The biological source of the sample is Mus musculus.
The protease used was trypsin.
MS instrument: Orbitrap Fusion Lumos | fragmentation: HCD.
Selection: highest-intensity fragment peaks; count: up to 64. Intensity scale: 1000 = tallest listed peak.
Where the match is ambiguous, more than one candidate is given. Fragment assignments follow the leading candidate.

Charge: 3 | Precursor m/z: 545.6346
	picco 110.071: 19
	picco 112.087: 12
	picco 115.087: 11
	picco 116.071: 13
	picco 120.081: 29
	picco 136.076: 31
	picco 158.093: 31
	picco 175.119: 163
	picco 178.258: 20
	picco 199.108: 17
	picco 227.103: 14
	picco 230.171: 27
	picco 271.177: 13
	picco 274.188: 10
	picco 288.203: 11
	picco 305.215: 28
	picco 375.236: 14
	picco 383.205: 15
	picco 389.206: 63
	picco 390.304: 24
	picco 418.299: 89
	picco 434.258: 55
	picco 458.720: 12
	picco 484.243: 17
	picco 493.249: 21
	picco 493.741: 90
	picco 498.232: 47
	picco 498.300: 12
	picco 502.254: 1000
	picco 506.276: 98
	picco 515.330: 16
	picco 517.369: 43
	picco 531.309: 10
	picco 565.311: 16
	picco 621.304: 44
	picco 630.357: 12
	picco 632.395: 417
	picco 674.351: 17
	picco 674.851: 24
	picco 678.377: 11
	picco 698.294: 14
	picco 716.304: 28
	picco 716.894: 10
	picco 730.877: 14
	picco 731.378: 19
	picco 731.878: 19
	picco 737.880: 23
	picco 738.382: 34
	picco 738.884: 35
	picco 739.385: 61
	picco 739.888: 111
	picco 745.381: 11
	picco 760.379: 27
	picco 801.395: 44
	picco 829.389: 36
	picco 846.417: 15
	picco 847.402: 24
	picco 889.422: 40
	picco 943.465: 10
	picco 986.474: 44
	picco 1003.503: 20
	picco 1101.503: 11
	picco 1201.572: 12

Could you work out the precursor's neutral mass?
It is 1633.882 Da, since (m/z − 1.00728) × 3 gives that value.

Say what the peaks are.
imm(R-NH3) at 112.087, y1-NH3 at 158.093, y1 at 175.119, internal PE-CO at 199.108, internal PE at 227.103, y2-NH3 at 271.177, y2 at 288.203, whole tag at 305.215, y3 at 375.236, internal PER at 383.205, y6++ at 389.206, a1 at 390.304, b1 at 418.299, y8-H2O++ at 493.249, y8-NH3++ at 493.741, internal DPER at 498.232, y8++ at 502.254, y4 at 506.276, b2 at 517.369, b7++ at 565.311, y5 at 621.304, b3 at 632.395, b9++ at 674.351, b9++ isotope at 674.851, internal PERDMS at 716.304, y6-NH3 at 760.379, y7-NH3 at 889.422, y8-NH3 at 986.474, y8 at 1003.503, y9-NH3 at 1101.503

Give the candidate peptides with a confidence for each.
(tmtpro)-LVDPERDMSLR
Conf.: firm, 99%

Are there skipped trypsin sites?
Missed sites: 1, after R6.